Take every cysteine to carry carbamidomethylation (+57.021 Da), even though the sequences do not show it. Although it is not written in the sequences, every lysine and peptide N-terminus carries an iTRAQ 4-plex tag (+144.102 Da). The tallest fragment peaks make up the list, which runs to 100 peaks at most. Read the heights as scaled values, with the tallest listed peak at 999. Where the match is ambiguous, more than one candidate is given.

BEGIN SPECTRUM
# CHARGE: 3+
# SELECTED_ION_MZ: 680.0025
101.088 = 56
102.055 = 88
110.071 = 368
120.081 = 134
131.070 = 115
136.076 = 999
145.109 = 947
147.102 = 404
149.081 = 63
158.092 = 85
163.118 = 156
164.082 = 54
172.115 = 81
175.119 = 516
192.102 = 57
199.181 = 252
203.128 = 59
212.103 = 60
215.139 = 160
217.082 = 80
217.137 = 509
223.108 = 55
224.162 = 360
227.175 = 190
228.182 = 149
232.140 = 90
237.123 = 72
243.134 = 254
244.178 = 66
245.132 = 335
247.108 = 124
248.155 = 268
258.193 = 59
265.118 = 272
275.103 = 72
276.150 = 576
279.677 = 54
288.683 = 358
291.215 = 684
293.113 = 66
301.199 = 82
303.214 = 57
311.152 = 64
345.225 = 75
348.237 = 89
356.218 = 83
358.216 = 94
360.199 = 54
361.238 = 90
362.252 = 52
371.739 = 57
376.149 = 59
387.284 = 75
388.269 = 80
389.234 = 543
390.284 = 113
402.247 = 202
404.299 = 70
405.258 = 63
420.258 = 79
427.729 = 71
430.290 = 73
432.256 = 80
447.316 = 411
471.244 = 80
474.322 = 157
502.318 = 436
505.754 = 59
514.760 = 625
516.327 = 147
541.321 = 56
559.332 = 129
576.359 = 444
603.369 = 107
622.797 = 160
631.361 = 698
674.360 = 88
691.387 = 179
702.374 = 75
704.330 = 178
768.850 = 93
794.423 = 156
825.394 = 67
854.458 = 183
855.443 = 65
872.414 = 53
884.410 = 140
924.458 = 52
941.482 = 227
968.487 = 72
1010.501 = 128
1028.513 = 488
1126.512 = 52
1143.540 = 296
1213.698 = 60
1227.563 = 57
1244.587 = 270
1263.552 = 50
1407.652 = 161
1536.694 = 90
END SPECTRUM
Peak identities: 175.119 is y1 +R | 447.316 is y2 +K | 224.162 is y2++ | 576.359 is y3 +E | 288.683 is y3++ | 691.387 is y4 +D | 427.729 is y5++ +Y | 941.482 is y6 +S | 471.244 is y6++ | 1028.513 is y7 +S | 514.760 is y7++ | 1143.540 is y8 +D | 1244.587 is y9 +T | 622.797 is y9++ | 1407.652 is y10 +Y | 704.330 is y10++ | 1536.694 is y11 +E | 768.850 is y11++ | 825.394 is y12++ +L | 276.150 is b1 +M | 389.234 is b2 +L | 502.318 is b3 +L | 631.361 is b4 +E | 794.423 is b5 +Y | 1010.501 is b7 +TD | 158.092 is y1-NH3 | 430.290 is y2-NH3 | 559.332 is y3-NH3 | 279.677 is y3-H2O++ | 674.360 is y4-NH3 | 924.458 is y6-NH3 | 505.754 is y7-H2O++ | 1126.512 is y8-NH3 | 1227.563 is y9-NH3 | 248.155 is a1 | 361.238 is a2 | 474.322 is a3 | 603.369 is a4 | 199.181 is int LL-CO | 215.139 is int LE-CO | 217.082 is int TD | 227.175 is int LL | 237.123 is int YT-CO | 243.134 is int LE | 247.108 is int YT-H2O | 265.118 is int YT | 275.103 is int EY-H2O | 293.113 is int EY | 356.218 is int LLE | 402.247 is int EK | 102.055 is immonium E | 136.076 is immonium Y | 145.109 is whole tag
Putative IDs:
1. MLLEYTDSSYDEKR (prob. 99%)
Theoretical neutral mass: 2036.9968 Da
Precursor mass error: -5.5 ppm
Cleavages seen: 13 of 13
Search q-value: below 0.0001
Protein: Glutathione S-transferase Mu 1 (Gstm1, P10649)
Residues: 19-32
Observed mass: 2036.986 Da

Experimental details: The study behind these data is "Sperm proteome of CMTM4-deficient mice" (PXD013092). This sample is of Mus musculus origin. Sample conditions: material: sperm; itraq mix: Cmtm4 knockout and wild type. Proteins were digested with trypsin. Spectrometer: Q Exactive.